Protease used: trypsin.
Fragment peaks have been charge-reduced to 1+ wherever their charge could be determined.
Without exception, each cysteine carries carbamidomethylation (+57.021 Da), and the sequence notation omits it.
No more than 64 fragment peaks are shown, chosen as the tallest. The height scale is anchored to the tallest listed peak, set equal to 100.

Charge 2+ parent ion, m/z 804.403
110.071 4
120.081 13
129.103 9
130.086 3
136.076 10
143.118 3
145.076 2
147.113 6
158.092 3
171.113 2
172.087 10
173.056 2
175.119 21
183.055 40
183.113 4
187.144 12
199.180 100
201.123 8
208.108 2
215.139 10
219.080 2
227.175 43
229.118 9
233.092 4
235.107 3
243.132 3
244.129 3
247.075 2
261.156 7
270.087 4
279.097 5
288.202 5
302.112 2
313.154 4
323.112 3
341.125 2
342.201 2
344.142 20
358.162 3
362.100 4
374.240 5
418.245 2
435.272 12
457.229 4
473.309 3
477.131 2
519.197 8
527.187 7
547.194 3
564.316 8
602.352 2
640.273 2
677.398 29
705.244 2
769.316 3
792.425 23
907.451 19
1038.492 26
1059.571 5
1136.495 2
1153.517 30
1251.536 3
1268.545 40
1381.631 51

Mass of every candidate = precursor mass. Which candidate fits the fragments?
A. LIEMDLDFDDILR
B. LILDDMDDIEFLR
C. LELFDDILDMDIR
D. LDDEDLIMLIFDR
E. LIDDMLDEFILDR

It is B, LILDDMDDIEFLR. The b and y ion matches total 4 for A, 12 for B, 3 for C, 3 for D and 7 for E.

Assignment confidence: almost certain, 99%
Peak labels:
  120.08 imm. F
  158.09 y1-NH3
  175.12 y1
  199.18 a2
  201.12 int. LD-CO
  215.14 int. IE-CO
  219.08 int. DM-CO
  227.18 b2
  229.12 int. LD
  243.13 int. IE
  247.08 int. DM
  288.20 y2
  342.20 int. ILD
  358.16 int. DIE
  362.10 int. DDM
  418.25 y3-NH3
  435.27 y3
  457.23 int. ILDD
  477.13 int. DDMD
  564.32 y4
  677.40 y5
  792.43 y6
  907.45 y7
  1038.49 y8
  1136.50 y9-NH3
  1153.52 y9
  1268.55 y10
  1381.63 y11